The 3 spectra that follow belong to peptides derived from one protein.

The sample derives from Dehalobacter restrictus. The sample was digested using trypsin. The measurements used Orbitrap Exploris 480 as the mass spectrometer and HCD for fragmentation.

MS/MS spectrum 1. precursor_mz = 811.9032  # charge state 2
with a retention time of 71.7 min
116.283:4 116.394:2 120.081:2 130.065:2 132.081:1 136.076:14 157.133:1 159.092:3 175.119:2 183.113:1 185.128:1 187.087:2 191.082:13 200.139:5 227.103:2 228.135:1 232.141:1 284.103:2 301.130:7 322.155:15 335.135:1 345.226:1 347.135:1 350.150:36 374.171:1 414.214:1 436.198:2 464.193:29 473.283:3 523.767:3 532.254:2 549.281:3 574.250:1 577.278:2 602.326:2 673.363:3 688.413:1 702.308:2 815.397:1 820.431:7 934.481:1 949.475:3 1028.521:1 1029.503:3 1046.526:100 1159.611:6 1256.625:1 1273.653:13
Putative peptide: YWNIPEFAEQLGR - firm
Ions assigned:
120.081	imm. F
136.076	imm. Y
159.092	imm. W
175.119	y1
200.139	internal NI-28
227.103	internal PE
228.135	internal NI
232.141	y2
301.130	internal WN
322.155	a2
345.226	y3
350.150	b2
374.171	internal PEF
414.214	internal WNI
436.198	a3
464.193	b3
473.283	y4
523.767	y9(2+)
549.281	a4
574.250	internal PEFAE
577.278	b4
602.326	y5
673.363	y6
702.308	internal PEFAEQ
820.431	y7
949.475	y8
1028.521	y9-18
1029.503	y9-17
1046.526	y9
1159.611	y10
1256.625	y11-17
1273.653	y11

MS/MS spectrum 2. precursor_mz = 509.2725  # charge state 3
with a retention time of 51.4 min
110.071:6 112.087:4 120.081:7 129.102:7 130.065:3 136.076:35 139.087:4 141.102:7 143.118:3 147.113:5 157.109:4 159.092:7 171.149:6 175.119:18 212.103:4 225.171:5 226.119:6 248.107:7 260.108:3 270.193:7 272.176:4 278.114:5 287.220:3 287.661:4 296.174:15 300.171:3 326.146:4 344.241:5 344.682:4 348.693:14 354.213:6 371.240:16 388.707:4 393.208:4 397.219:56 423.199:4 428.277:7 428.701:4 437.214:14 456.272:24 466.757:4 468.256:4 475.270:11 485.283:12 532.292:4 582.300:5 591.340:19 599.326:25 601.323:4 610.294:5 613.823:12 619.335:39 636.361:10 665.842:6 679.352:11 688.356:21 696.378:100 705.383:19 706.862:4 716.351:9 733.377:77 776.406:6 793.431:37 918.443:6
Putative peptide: RIWYNPPNNPVR - firm
Ions assigned:
112.087	imm. R-17
136.076	imm. Y
157.109	y1-18
159.092	imm. W
175.119	y1
212.103	internal NP
270.193	b2
272.176	internal IW-28
278.114	internal YN
300.171	internal IW
326.146	internal PNN
348.693	y6(2+)
354.213	y3-17
371.240	y3
388.707	y7-17(2+)
397.219	y7(2+)
423.199	internal NPPN
428.277	a3
456.272	b3
468.256	y4-17
485.283	y4
582.300	y5-17
591.340	a4
599.326	y5
601.323	b4-18
619.335	b4
679.352	y6-17
696.378	y6
705.383	a5
716.351	b5-17
733.377	b5
776.406	y7-17
793.431	y7

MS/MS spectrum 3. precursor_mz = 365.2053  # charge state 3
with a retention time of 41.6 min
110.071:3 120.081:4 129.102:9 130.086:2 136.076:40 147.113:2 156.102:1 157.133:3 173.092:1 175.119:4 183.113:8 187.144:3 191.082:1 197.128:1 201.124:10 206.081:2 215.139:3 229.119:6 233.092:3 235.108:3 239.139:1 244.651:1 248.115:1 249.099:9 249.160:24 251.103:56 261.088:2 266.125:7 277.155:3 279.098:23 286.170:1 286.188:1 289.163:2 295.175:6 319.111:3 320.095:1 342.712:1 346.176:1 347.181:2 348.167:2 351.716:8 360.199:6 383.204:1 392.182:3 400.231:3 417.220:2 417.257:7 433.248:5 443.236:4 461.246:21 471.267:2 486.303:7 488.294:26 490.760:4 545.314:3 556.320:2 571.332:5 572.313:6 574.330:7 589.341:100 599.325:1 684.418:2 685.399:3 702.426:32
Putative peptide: LDYITANRK - firm
Ions assigned:
129.102	y1-18
130.086	y1-17
136.076	imm. Y
147.113	y1
173.092	internal TA
187.144	internal IT-28
197.128	internal IT-18
201.124	a2
215.139	internal IT
229.119	b2
244.651	y4(2+)
249.160	internal YI-28
251.103	internal DY-28
277.155	internal YI
279.098	internal DY
286.170	y5-18(2+)
286.188	y2-17
295.175	y5(2+)
342.712	y6-18(2+)
351.716	y6(2+)
392.182	b3
400.231	y3-17
417.257	y3
433.248	y7(2+)
443.236	internal TANR
471.267	y4-17
488.294	y4
490.760	y8(2+)
571.332	y5-18
572.313	y5-17
589.341	y5
684.418	y6-18
685.399	y6-17
702.426	y6

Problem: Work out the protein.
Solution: Uncharacterized protein (GQ588_11020, A0A857DLX4).

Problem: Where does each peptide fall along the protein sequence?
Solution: RIWYNPPNNPVR (55-66), YWNIPEFAEQLGR (128-140), LDYITANRK (141-149).

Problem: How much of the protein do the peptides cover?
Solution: Out of 241 residues, 34; that is 14%.